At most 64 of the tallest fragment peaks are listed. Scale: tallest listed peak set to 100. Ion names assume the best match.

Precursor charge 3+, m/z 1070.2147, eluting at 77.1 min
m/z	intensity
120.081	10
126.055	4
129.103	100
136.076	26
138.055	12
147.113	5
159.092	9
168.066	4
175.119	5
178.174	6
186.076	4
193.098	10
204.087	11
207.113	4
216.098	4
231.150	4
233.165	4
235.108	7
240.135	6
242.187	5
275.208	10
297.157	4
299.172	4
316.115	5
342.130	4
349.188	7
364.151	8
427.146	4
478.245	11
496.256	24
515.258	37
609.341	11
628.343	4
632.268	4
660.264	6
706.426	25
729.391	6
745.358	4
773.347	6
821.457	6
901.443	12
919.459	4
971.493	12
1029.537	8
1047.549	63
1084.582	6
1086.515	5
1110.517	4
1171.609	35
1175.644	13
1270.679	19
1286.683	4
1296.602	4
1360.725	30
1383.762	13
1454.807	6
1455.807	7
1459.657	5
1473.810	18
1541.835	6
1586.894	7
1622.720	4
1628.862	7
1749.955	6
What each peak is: 147.113 is y1 | 275.208 is y2 | 706.426 is y7 | 821.457 is y8 | 1047.549 is y10 | 1175.644 is y11 | 1360.725 is y13 | 1473.810 is y14 | 1586.894 is y15 | 1749.955 is y16 | 349.188 is b3 | 496.256 is b4 | 609.341 is b5 | 1110.517 is b10 | 1296.602 is b11 | 1459.657 is b12 | 1622.720 is b13 | 129.103 is y1-H2O | 1029.537 is y10-H2O | 1286.683 is y12-NH3 | 1455.807 is y14-H2O | 478.245 is b4-H2O | 193.098 is a2 | 216.098 is int. NT | 242.187 is int. LK | 299.172 is int. LGQ | 342.130 is int. PED | 120.081 is immonium F | 136.076 is immonium Y | 159.092 is immonium W
Call: GYKFLNTNGDWYYILGQKPEDGGGFLKK
Posterior probability: 99%
Competing matches: none
Modifications: none
Bonds covered: 15 of 27
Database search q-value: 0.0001

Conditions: Peptides were produced with trypsin as the protease. Run on Orbitrap Fusion Lumos, fragmented with HCD.